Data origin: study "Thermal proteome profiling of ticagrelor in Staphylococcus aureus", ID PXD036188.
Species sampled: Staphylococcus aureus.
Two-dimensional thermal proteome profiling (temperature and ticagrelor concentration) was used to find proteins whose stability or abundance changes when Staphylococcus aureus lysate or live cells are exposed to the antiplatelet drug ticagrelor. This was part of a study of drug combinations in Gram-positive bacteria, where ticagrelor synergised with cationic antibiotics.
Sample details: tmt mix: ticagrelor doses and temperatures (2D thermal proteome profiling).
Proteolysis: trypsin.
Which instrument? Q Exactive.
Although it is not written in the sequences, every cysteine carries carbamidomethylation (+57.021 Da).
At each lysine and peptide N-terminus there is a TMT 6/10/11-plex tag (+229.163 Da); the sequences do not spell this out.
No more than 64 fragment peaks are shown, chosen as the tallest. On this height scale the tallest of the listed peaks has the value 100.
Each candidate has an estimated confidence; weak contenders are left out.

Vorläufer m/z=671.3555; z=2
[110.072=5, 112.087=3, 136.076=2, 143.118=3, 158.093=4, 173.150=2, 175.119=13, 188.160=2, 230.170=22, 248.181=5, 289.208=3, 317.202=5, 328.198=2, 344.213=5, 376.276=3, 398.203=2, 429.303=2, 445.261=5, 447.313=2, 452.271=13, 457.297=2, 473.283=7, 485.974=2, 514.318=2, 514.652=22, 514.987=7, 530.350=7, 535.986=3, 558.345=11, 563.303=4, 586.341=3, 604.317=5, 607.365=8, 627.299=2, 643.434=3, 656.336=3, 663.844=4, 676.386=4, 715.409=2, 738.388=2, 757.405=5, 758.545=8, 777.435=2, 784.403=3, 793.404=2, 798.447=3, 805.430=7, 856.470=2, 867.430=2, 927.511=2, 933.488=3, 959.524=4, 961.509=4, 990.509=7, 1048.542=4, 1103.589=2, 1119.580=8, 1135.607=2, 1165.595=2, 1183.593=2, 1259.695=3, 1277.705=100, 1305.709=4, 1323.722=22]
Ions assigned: {"y_1 +R": 175.119, "y_4 +QGI": 473.283, "y_6 +LE": 715.409, "b_1 +S": 317.202, "b_3 +YM[Oxidation]": 627.299, "y_1-NH3": 158.093, "y_3-NH3": 328.198, "y_7-CH4SO": 798.447, "y_8-CH4SO": 961.509, "b_3-CH4SO": 563.303, "b_4-CH4SO": 676.386, "b_5-CH4SO": 805.430, "b_6-CH4SO": 933.488, "b_7-CH4SO": 990.509, "b_8-CH4SO": 1103.589, "a_1": 289.208, "a_2": 452.271, "imm. R-NH3": 112.087, "imm. Y": 136.076, "cleaved tag": 230.170}
Proposed peptide: SYM[Oxidation]LEQGIR
Confidence: 0.90
Competing matches: none in contention
Mods: oxidation on M3
Formula: C55[13C]4H97N14[15N]O18S
Intensity explained: 27%
Bond coverage: 4 of 8
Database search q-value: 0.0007
Residues whose order the peaks leave open: Y2-M3, L4-E5, Q6-I8